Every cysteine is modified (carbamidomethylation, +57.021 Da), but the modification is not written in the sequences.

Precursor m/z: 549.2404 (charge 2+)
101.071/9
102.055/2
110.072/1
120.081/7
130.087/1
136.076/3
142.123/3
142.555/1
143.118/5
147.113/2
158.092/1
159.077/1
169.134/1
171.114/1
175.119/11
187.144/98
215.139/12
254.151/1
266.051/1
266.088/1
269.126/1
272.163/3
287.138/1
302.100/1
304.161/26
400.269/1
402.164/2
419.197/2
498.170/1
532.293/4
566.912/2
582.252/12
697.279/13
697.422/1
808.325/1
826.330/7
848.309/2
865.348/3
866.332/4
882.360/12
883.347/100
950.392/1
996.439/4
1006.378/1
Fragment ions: 175.119 (y1), 304.161 (y2), 582.252 (y4), 697.279 (y5), 826.330 (y6), 883.347 (y7), 215.139 (b2), 272.163 (b3), 158.092 (y1-NH3), 287.138 (y2-NH3), 402.164 (y3-NH3), 254.151 (b3-H2O), 187.144 (a2), 143.118 (int LG-CO), 171.114 (int LG), 302.100 (int GQ[Deamidated]D), 102.055 (imm E), 136.076 (imm Y)
Best candidate: TLGQ[Deamidated]DYDER
Estimated confidence: near certain, 99%
Modified residues: deamidation on Q4; Chemical formula: C45H68N12O20; Theoretical neutral mass: 1096.4673 Da; Bond coverage: 6 of 8; Protein match: Prohibitin-2 (PHB2, P50085); Residues: 140-148; Species: Saccharomyces cerevisiae; Measured neutral mass: 1096.466 Da; Order not fixed by the main ion series: T1-L2, Y6-D7

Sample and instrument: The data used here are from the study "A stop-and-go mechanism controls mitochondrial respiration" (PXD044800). The sample was taken from Saccharomyces cerevisiae. Conditions of this sample: material: mitochondria. The digestion used trypsin. Spectrometer: Orbitrap Exploris 480.